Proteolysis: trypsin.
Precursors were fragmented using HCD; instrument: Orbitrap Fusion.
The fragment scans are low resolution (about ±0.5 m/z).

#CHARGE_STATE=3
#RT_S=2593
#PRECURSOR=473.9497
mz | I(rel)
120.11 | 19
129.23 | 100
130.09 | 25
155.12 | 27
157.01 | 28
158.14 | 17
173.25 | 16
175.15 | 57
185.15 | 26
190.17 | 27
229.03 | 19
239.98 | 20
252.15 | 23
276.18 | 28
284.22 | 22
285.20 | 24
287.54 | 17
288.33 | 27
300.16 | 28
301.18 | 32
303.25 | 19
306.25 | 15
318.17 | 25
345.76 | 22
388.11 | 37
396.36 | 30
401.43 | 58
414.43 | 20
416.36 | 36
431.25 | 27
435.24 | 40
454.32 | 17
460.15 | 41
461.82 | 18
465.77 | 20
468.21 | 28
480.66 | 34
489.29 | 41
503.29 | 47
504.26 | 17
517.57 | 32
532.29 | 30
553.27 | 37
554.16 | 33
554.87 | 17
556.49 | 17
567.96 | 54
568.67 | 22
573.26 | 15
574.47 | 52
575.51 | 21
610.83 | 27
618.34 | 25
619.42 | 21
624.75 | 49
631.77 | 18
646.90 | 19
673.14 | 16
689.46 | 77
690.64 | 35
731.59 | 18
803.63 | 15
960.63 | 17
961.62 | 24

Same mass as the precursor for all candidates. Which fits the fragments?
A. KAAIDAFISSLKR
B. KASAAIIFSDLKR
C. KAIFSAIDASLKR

Option C, KAIFSAIDASLKR.

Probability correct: 99%
Peak identities: 120.11 imm(F) | 175.15 y1+ | 285.20 y2-H2O+ or a3+ | 303.25 y2+ | 416.36 y3+ | 468.21 parent-H2O+++ | 480.66 y9++ | 503.29 y4+ | 504.26 y4+ M+1 | 574.47 y5+ | 575.51 y5+ M+1 | 610.83 y11++ | 618.34 b6+ | 689.46 y6+ | 690.64 y6+ M+1 | 731.59 b7+ | 960.63 y9+